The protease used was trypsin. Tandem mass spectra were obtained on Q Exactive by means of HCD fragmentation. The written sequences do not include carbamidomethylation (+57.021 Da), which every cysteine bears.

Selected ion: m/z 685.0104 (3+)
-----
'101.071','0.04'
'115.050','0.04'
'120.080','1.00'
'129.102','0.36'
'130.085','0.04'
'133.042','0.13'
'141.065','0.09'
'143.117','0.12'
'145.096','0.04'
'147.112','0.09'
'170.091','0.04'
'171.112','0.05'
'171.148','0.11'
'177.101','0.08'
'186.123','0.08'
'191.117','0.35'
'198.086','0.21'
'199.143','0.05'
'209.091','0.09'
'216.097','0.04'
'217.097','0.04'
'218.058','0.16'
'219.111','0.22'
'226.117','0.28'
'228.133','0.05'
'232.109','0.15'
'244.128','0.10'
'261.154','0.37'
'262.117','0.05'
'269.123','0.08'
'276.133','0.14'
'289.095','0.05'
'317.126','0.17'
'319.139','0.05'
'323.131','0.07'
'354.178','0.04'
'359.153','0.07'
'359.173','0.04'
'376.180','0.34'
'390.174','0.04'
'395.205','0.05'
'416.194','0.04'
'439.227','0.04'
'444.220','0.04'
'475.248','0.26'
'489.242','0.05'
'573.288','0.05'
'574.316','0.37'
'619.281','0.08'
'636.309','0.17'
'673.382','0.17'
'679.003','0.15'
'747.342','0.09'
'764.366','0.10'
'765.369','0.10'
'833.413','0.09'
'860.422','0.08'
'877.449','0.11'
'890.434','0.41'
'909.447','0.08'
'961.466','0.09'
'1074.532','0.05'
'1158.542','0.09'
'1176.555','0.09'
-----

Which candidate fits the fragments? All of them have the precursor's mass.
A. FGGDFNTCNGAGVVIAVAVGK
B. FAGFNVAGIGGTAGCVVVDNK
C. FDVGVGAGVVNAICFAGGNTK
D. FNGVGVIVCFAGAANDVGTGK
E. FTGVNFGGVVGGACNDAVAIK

FAGFNVAGIGGTAGCVVVDNK, choice B. Matching the b and y ions to the spectrum gives 2 for A, 15 for B, 1 for C, 3 for D and 3 for E.

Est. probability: 99%
What each peak is: 115.050 = int GG | 120.080 = imm. F | 129.102 = y1-H2O | 130.085 = y1-NH3 | 133.042 = imm. C(cam) | 143.117 = int VA-CO | 147.112 = y1 | 171.112 = int VA | 171.148 = int VV-CO | 191.117 = a2 | 198.086 = int GGT-H2O | 199.143 = int VV | 216.097 = int GGT | 218.058 = int GC | 219.111 = b2 | 228.133 = int VAG | 244.128 = y2-NH3 | 261.154 = y2 | 262.117 = int FN | 276.133 = b3 | 289.095 = int AGC | 317.126 = int GCV | 319.139 = int GFN | 359.153 = y3-NH3 | 359.173 = int CVV | 376.180 = y3 | 390.174 = int AGFN | 416.194 = int GCVV | 475.248 = y4 | 574.316 = y5 | 619.281 = b6-NH3 | 636.309 = b6 | 673.382 = y6 | 679.003 = precursor-H2O+++ | 747.342 = b8-NH3 | 764.366 = b8 | 833.413 = y7 | 860.422 = b9-NH3 | 877.449 = b9 | 890.434 = y8 | 909.447 = y19-NH3++ | 961.466 = y9 | 1074.532 = b12-H2O | 1158.542 = y12-H2O | 1176.555 = y12